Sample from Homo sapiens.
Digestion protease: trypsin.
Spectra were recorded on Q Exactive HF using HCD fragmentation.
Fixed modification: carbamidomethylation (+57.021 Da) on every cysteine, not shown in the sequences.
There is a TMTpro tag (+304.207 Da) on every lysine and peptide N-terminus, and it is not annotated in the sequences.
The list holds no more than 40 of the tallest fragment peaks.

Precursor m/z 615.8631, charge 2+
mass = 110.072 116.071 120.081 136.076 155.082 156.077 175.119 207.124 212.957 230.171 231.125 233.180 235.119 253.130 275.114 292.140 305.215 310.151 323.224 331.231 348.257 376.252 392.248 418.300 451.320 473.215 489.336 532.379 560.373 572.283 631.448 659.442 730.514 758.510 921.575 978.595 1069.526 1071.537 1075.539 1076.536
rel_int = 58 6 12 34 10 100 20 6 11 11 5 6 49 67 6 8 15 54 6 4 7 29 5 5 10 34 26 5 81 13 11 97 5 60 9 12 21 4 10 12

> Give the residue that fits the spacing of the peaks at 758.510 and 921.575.
Spacing 163.065 -> tyrosine (Y), residue mass 163.063.

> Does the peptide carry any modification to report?
No reportable modification.

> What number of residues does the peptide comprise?
9 residues long.

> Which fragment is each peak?
imm H 110.072, imm Y 136.076, GP internal 155.082, y1 156.077, y2-H2O 235.119, y2 253.130, y3-H2O 292.140, whole tag 305.215, y3 310.151, a1 348.257, b1 376.252, y4 473.215, b2 489.336, a3 532.379, b3 560.373, y5 572.283, a4 631.448, b4 659.442, a5 730.514, b5 758.510, b6 921.575, b7 978.595

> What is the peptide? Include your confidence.
ALAVVYGPH, probability 99%

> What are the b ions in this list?
b1, b2, b3, b4, b5, b6 and b7.